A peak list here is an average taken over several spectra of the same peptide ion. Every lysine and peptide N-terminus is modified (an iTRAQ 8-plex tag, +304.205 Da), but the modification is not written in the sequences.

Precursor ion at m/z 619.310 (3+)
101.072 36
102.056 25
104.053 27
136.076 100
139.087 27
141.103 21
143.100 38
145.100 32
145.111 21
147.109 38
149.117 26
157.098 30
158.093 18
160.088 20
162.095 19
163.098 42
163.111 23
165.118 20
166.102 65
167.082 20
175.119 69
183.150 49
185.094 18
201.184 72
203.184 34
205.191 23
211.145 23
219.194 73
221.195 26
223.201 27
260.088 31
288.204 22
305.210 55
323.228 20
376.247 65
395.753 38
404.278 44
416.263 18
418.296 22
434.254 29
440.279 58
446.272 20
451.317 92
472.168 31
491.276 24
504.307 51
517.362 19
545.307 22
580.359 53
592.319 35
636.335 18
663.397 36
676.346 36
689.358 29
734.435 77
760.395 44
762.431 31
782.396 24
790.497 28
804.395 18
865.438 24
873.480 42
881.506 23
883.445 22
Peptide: Q(pyro)TSGDLYQMEQIR (90%)
Mods: cyclisation to pyroglutamate on Q1 | Elemental formula: C72[13C]7H126N21[15N]O27S | Monoisotopic mass: 1854.9089 Da | Matched intensity: 19% | Bonds covered: 5 of 12 | Protein match: N-acetylneuraminate lyase (nanA, P0A6L4) | Protein positions: 166-178 | Order not shown by the fragments: Q1-Q8
Fragment ions: 175.12 [y_1], 288.20 [y_2], 416.26 [y_3], 545.31 [y_4], 676.35 [y_5], 158.09 [y_1-NH3], 101.07 [Q immonium], 102.06 [E immonium], 104.05 [M immonium], 136.08 [Y immonium], 305.21 [whole tag]

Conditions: This one is from Escherichia coli. Frag. method: HCD.